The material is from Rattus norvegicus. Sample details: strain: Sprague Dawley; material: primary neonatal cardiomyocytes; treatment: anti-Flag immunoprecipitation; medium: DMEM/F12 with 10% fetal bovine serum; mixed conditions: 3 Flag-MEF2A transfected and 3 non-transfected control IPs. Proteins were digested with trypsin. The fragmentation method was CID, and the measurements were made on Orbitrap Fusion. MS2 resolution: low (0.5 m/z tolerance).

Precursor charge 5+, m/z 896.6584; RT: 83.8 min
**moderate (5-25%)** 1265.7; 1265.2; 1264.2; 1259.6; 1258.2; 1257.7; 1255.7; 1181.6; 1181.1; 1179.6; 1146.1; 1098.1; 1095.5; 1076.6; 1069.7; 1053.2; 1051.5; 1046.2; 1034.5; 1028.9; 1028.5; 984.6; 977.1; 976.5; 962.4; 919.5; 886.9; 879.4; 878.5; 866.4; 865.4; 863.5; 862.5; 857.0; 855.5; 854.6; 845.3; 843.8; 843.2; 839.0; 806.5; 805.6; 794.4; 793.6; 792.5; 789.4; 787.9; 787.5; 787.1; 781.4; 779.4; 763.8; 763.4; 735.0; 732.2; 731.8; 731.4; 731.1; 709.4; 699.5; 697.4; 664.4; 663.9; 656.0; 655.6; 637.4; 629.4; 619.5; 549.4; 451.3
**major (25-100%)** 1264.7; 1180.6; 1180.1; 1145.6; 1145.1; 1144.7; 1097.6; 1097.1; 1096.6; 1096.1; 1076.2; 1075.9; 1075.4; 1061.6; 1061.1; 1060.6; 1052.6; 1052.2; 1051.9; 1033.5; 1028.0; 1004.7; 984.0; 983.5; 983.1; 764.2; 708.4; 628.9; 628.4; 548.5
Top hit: (itraq8)-AEPEK(itraq8)SEGAAEEQPEPAPAPEQEAAAPGPAAGGEAPK(itraq8) via the M+1 peak
Match probability: 40%
Lower-ranked matches: (itraq8)-AEPEK(itraq8)SEGAAEEQ(deam)PEPAPAPEQEAAAPGPAAGGEAPK(itraq8), probability 30%; (itraq8)-AEPEK(itraq8)SEGAAEEQPEPAPAPEQ(deam)EAAAPGPAAGGEAPK(itraq8), probability 5%
Measured neutral mass: 4478.256 Da (M+1 peak)
Fragment annotation under the best match:
ion	m/z
y1	451.3
y2	548.5
y2 isotope	549.4
y3	619.5
y11++	628.4
b4 or y4-NH3	731.4
y5	805.6
b11++	854.6
y6	862.5
y18++	976.5
b13++	983.1
y8	1004.7
y20++	1060.6
y21++ or b15++	1096.1
y22++ or b16++	1144.7
b17++	1180.1
y11	1255.7
y24++	1257.7
b19++	1264.2